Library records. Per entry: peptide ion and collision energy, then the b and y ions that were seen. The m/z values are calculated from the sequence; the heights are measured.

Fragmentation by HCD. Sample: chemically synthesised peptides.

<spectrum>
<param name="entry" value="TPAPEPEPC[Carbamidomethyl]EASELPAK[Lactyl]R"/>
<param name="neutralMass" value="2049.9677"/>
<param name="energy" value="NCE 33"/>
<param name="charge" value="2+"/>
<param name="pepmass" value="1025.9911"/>
<m_z>175.119 199.108 270.145 367.198 496.240 543.325 656.409 722.336 872.484 943.521 1072.563</m_z>
<intensity>41 61 42 17 66 100 44 24 51 68 24</intensity>
<annotation>"y1" "b2" "b3" "b4" "b5" "y4" "y5" "b7" "y7" "y8" "y9"</annotation>
</spectrum>

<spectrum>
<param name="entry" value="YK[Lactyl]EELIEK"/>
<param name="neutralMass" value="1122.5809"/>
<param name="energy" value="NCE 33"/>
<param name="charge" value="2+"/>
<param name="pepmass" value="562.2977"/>
<m_z>147.113 276.155 364.187 389.239 480.766 493.229 502.324 622.272 631.366 735.356 760.409 848.440 960.525</m_z>
<intensity>34 30 36 19 13 11 18 14 21 9 100 3 52</intensity>
<annotation>"y1" "y2" "b2" "y3" "y7 2+" "b3" "y4" "b4" "y5" "b5" "y6" "b6" "y7"</annotation>
</spectrum>

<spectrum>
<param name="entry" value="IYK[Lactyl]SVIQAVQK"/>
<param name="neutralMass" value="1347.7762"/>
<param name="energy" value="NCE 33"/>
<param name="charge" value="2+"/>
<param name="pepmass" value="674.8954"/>
<m_z>147.113 275.171 277.155 374.240 445.277 477.271 573.336 686.420 785.488 872.520 1072.636 1235.699</m_z>
<intensity>38 19 17 18 13 29 21 44 30 100 60 11</intensity>
<annotation>"y1" "y2" "b2" "y3" "y4" "b3" "y5" "y6" "y7" "y8" "y9" "y10"</annotation>
</spectrum>

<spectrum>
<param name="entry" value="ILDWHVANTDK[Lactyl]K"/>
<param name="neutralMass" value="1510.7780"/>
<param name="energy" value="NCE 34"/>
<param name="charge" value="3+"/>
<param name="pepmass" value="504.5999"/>
<m_z>147.113 227.175 342.202 347.229 462.256 492.759 563.304 585.799 643.312 665.341 677.346 699.854 748.384 847.452 984.511 1285.617</m_z>
<intensity>20 13 2 100 10 50 13 22 16 3 25 19 98 75 25 2</intensity>
<annotation>"y1" "b2" "b3" "y2" "y3" "y8 2+" "y4" "y9 2+" "y10 2+" "b5" "y5" "y11 2+" "y6" "y7" "y8" "y10"</annotation>
</spectrum>